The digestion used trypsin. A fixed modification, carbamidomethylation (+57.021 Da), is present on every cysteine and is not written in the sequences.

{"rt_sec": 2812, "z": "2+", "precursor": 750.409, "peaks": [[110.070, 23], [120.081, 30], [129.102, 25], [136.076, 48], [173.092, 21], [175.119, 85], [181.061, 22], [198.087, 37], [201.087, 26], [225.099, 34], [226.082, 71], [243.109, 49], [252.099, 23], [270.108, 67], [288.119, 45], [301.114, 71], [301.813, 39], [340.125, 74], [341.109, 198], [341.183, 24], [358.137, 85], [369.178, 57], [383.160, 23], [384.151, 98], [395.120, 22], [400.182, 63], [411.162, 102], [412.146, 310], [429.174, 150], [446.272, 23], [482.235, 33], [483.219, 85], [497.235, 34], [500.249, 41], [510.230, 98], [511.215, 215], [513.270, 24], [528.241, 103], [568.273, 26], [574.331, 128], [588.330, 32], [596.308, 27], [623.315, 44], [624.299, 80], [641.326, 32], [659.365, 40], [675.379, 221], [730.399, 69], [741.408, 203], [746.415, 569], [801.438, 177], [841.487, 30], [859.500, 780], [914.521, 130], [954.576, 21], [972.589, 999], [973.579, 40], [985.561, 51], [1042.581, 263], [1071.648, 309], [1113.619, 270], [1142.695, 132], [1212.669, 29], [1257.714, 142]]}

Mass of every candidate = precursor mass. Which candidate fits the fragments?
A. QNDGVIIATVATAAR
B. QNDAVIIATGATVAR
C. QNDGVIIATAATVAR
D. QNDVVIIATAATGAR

Option B: QNDAVIIATGATVAR.

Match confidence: 0.99
Matched peaks: int AT (173.092) | y1 (175.119) | b2-H2O (225.099) | b2-NH3 (226.082) | b2 (243.109) | int NDA (301.114) | b3-H2O (340.125) | b3-NH3 (341.109) | b3 (358.137) | int NDAV (400.182) | b4-H2O (411.162) | b4-NH3 (412.146) | b4 (429.174) | y4 (446.272) | a5 (500.249) | b5-H2O (510.230) | b5-NH3 (511.215) | b5 (528.241) | y6 (574.331) | b6-H2O (623.315) | b6-NH3 (624.299) | b6 (641.326) | y7 (675.379) | precursor-H2O++ (741.408) | y8 (746.415) | y9-H2O (841.487) | y9 (859.500) | y10-H2O (954.576) | y10 (972.589) | y11 (1071.648) | y12 (1142.695) | y13 (1257.714)
Probably co-isolated: EASVAGAIAAAHYIR, 2+, precursor 750.40. Ions: b2 (201.087) | b3 (288.119) | y4 (588.330) | y5 (659.365) | y6 (730.399) | y7 (801.438) | y8 (914.521) | y9 (985.561) | y10 (1042.581) | y11 (1113.619)